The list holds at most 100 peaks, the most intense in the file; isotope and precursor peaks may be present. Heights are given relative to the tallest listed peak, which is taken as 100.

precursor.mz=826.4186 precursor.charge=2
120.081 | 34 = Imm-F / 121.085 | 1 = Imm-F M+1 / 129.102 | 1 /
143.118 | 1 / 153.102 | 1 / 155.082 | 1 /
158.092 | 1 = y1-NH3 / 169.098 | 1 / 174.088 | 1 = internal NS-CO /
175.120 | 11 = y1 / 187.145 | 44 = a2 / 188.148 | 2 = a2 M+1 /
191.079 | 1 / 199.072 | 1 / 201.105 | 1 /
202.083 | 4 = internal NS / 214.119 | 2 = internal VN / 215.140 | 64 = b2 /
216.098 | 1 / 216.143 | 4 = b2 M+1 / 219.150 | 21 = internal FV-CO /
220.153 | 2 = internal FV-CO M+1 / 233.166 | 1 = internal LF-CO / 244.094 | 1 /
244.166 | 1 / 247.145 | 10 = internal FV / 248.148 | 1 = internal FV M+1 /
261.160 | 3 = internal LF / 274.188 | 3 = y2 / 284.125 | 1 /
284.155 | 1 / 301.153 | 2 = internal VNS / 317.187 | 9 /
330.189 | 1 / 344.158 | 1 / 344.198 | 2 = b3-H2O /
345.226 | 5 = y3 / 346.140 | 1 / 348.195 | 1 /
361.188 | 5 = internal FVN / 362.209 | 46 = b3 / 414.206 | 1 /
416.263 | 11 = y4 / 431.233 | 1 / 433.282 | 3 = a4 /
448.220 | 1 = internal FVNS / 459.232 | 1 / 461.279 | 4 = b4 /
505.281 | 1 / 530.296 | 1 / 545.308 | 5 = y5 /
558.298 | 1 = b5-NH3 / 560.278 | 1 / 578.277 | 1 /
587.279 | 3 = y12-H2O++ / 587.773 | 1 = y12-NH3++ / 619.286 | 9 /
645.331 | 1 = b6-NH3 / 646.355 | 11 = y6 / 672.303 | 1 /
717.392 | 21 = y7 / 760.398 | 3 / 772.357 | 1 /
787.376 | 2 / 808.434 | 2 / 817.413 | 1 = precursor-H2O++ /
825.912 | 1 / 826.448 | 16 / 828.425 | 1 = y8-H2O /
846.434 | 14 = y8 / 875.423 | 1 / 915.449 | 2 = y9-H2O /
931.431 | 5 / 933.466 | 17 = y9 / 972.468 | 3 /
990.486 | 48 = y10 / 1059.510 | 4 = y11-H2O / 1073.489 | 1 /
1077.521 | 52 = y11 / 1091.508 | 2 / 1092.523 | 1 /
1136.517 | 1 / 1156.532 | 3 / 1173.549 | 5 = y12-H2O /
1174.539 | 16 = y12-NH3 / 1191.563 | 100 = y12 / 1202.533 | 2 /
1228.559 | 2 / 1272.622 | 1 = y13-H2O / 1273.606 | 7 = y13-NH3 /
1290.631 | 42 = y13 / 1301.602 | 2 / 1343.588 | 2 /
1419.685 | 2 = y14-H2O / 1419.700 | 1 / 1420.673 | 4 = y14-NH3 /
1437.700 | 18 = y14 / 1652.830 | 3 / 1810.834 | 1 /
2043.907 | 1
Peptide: TLFVNSGSEATEAAVR (0.99)
Mods: none | Mass error: +0.8 ppm | Intensity explained: 87% | Cleavages seen: 14 of 15

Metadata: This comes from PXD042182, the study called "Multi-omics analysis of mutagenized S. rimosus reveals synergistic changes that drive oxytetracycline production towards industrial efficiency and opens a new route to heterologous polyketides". This sample is of Streptomyces rimosus subsp. rimosus origin. Conditions of this sample: material: cells. Digestion: trypsin. Analysis was carried out on Q Exactive HF. Note that fragments of known charge are reported as if singly charged.